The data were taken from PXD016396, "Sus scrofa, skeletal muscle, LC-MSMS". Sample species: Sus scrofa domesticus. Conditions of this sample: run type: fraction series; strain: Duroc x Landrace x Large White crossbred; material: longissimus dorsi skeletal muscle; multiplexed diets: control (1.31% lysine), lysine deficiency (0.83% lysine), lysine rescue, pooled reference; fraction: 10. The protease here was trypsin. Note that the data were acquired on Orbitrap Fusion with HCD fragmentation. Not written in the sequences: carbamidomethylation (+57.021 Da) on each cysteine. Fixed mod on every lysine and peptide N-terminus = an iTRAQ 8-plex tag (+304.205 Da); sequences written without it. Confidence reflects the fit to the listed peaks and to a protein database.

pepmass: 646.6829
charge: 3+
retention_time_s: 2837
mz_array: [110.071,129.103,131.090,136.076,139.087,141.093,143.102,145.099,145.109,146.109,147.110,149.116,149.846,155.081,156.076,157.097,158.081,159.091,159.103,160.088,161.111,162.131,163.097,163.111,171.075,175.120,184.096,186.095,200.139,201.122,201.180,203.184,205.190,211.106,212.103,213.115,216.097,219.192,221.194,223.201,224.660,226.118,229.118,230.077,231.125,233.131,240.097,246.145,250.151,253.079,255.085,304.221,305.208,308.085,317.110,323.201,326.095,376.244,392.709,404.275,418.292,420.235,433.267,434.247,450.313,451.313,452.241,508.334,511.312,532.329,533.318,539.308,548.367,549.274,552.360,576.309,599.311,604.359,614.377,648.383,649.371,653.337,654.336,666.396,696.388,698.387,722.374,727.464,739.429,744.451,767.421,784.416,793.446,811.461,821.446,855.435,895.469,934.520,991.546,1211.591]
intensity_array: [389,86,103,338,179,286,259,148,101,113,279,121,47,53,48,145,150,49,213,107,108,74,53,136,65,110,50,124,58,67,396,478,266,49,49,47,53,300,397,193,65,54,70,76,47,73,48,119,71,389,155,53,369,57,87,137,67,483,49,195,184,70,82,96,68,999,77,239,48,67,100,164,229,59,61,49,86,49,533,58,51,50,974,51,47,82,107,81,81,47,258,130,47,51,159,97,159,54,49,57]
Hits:
  AYDLQSDNLYK (possible)
  AYDLQSDNIYK (possible)
Neutral mass: 1937.027 Da
Annotation, taking the likeliest candidate: 136.076 immonium Y; 317.110 int(SDN); 376.244 b1; 451.313 y1; 511.312 a2; 539.308 b2; 614.377 y2; 654.336 b3; 727.464 y3; 739.429 a4; 767.421 b4; 895.469 b5; 1211.591 b8